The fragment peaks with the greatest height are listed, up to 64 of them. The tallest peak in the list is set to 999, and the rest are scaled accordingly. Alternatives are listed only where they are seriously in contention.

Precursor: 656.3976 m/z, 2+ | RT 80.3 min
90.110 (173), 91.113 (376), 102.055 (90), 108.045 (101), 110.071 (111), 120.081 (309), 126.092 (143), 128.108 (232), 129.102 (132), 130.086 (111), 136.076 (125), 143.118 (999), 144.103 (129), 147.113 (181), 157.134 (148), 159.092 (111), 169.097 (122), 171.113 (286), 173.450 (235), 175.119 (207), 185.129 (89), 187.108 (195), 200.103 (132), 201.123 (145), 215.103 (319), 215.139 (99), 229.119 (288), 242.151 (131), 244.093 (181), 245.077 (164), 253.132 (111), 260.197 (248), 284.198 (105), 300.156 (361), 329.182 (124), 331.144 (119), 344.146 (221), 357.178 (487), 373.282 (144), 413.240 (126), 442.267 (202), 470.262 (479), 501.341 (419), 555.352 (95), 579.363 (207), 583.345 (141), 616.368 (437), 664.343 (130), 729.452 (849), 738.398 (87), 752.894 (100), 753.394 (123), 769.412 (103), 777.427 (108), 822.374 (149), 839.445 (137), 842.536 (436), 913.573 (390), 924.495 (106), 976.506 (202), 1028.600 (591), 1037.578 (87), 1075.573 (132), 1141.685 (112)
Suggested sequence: GIIDAILDGAILK, almost certain
Modifications: none; Calculated mass: 1310.7810 Da; Precursor neutral mass: 1310.781 Da
Fragment ions: 143.118: a2, 729.452: y7, 1028.600: y10, 357.178: int(LDGA), 470.262: b5, 616.368: y6, 842.536: y8, 501.341: y5, 913.573: y9, 300.156: int(IDA), 229.119: int(ID), 171.113: b2, 260.197: y2, 442.267: a5, 244.093: int(DGA), 147.113: y1, 157.134: int(AI-CO), 201.123: int(ID-CO), 373.282: y3, 583.345: b6, 129.102: y1-H2O, 242.151: int(GAI), 413.240: int(IIDA), 1141.685: y11, 130.086: y1-NH3, 284.198: b3, 555.352: a6, 185.129: int(AI)

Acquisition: Sample conditions: organism: mouse cecal microbiota; treatment: 100% U-13C glucose labelling; medium: deoxygenated M9 medium with 0.3 g/L sodium thioglycolate; setting: anaerobic incubation. The protein sample was treated with trypsin for digestion. Instrument: Orbitrap Fusion Lumos, HCD.